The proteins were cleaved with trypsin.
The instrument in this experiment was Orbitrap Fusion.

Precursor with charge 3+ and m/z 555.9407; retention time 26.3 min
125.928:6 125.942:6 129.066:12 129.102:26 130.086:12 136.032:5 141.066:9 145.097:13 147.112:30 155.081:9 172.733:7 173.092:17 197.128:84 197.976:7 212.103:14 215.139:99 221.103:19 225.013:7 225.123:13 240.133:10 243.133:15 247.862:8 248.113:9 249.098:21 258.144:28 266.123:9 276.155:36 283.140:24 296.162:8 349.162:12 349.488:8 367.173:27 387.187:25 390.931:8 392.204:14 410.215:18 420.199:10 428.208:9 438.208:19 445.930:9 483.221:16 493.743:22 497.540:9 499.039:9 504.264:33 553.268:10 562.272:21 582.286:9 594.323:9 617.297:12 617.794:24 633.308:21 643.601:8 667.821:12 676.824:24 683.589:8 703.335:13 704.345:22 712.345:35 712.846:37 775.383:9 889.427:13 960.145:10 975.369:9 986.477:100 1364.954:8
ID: ELATQHPNAAEVEEK 99%
Modified residues: none | Calculated monoisotopic mass: 1664.8006 Da | Bonds covered: 11 of 14 | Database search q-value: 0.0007 | Measured neutral mass: 1664.800 Da | Order taken from the database: E1-L2, T4-Q5, V12-E13
Fragment matches:
129.102 y1-H2O+
130.086 y1-NH3+
145.097 internal-AT-CO
147.112 y1+
155.081 internal-AT-H2O
173.092 internal-AT
212.103 internal-PN
215.139 a2+
225.123 b2-H2O+
243.133 b2+
258.144 y2-H2O+
266.123 internal-QH
276.155 y2+
283.140 internal-PNA
296.162 b3-H2O+
349.162 internal-HPN
367.173 internal-TQH
387.187 y3-H2O+
420.199 internal-HPNA
438.208 internal-ATQH
483.221 internal-PNAAE
493.743 y9++
504.264 y4+
553.268 y10-H2O++
562.272 y10++
582.286 internal-PNAAEV
617.297 y11-H2O++
633.308 y5+
667.821 y12-H2O++
676.824 y12++
703.335 y13-H2O++
704.345 y6+
712.345 y13++
712.846 y13++ M+1
775.383 y7+
889.427 y8+
986.477 y9+